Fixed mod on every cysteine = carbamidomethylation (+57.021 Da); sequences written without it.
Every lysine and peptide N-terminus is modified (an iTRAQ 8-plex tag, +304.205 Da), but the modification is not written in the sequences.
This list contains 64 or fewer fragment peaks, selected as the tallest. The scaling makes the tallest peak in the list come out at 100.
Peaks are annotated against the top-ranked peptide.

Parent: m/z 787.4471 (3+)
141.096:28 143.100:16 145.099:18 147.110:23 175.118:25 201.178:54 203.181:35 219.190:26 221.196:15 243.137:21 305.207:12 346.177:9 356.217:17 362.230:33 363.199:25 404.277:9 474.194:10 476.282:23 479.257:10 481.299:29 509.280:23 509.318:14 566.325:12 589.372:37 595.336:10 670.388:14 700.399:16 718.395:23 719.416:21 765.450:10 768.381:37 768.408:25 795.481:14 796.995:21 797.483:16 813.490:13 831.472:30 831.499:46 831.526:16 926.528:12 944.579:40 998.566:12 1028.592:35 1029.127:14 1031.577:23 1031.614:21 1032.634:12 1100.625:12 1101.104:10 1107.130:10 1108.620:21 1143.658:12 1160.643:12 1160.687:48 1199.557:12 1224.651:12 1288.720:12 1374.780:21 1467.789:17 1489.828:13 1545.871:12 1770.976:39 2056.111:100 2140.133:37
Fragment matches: 175.118 y1 +R | 363.199 y3 +TS | 476.282 y4 +I | 589.372 y5 +L | 718.395 y6 +E | 831.499 y7 +L | 944.579 y8 +I | 1031.614 y9 +S | 1160.643 y10 +E | 796.995 y11^2+ +K | 926.528 y14^2+ +GSD | 362.230 b1 +G | 566.325 b3 +FG | 768.381 b5 +SD | 346.177 y3-NH3 | 700.399 y6-H2O | 813.490 y7-H2O | 481.299 a2 | 356.217 int. ILE
Best hit: GFGSDKESILELITSR (firm)
Modifications: only the fixed ones | Calculated monoisotopic mass: 2359.3208 Da | Share of listed intensity explained: 32% | Cleavages seen: 13 of 15 | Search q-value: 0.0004

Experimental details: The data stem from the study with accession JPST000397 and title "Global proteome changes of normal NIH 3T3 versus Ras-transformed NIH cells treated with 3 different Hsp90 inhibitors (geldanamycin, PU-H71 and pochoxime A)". Taxon: Mus musculus. Sample conditions: material: cultured fibroblast cells; time: 24 h treatment; medium: DMEM with 10% fetal bovine serum; mixed in run: normal NIH-3T3 and Ras-transformed NIH-3T3 cells treated with vehicle (DMSO), geldanamycin, PU-H71 or pochoxime A. The sample was digested using trypsin. Which instrument? TripleTOF 5600.